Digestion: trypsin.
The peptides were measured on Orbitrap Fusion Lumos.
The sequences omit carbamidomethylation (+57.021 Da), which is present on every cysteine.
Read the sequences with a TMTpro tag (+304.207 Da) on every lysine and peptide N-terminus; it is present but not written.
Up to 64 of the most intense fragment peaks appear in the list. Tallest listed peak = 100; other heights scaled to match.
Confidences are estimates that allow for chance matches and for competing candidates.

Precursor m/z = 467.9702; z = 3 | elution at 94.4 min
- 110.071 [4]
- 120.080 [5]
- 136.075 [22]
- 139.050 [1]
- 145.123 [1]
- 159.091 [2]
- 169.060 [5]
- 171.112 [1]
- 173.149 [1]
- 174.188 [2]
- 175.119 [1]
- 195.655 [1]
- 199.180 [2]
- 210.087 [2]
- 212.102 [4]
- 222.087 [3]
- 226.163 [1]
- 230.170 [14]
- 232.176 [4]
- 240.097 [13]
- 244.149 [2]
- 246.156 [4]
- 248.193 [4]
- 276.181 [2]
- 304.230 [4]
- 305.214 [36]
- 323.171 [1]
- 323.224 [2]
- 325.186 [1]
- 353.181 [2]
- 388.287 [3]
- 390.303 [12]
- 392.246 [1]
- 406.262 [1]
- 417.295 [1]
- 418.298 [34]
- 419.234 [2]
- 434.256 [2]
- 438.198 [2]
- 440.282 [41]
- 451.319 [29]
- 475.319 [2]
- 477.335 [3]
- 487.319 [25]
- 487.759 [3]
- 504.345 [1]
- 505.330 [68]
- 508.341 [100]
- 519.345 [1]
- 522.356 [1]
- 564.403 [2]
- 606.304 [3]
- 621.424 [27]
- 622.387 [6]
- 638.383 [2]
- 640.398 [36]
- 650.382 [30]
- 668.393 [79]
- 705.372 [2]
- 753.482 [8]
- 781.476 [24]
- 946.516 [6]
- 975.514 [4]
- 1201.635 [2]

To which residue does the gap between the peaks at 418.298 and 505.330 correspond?
The separation is 87.032, consistent with serine (S) at residue mass 87.032.

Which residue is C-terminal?
K = lysine.

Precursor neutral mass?
Mass (neutral) 1400.889 Da, computed as (m/z − 1.00728) × 3.

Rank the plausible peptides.
ISYIIGK
Probability correct: 95%
Close rivals: n/a

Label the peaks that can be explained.
136.075 [imm Y]; 171.112 [IG internal]; 226.163 [y1 2+]; 305.214 [tag ion]; 390.303 [a1]; 418.298 [b1]; 451.319 [y1]; 477.335 [a2]; 487.319 [b2-H2O]; 505.330 [b2]; 508.341 [y2]; 621.424 [y3]; 640.398 [a3]; 650.382 [b3-H2O]; 668.393 [b3]; 753.482 [a4]; 781.476 [b4]

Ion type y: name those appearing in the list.
y1, y2 and y3.

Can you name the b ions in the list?
b1, b2, b3 and b4.

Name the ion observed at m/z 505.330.
m/z 505.330: b2, the first 2 residues (IS), charge 1+.